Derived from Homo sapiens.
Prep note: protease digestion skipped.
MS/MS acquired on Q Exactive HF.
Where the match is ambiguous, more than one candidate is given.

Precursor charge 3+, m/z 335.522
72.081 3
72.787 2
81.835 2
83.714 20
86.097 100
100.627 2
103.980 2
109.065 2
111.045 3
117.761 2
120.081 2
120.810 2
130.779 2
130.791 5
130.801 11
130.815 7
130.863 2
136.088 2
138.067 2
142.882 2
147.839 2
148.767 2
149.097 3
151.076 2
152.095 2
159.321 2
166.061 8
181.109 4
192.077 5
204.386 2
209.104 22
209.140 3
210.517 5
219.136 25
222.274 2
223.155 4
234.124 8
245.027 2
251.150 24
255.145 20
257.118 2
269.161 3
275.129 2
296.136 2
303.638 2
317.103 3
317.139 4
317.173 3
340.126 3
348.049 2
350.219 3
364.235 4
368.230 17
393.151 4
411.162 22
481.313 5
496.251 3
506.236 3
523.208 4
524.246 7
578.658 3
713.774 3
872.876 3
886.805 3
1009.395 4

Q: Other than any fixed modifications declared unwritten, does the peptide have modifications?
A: No modifications to list.

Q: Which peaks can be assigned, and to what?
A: 72.081 imm. V, 86.097 imm. L/I, 181.109 a2, 209.104 b2, 223.155 int(LH-CO), 251.150 int(LH), 255.145 y2, 296.136 b3, 340.126 int(HSD), 350.219 y3-H2O, 364.235 int(ILH), 368.230 y3, 393.151 b4-H2O, 411.162 b4, 481.313 y4, 496.251 a5, 506.236 b5-H2O, 524.246 b5

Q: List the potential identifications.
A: AHSDLILHV, probability 99%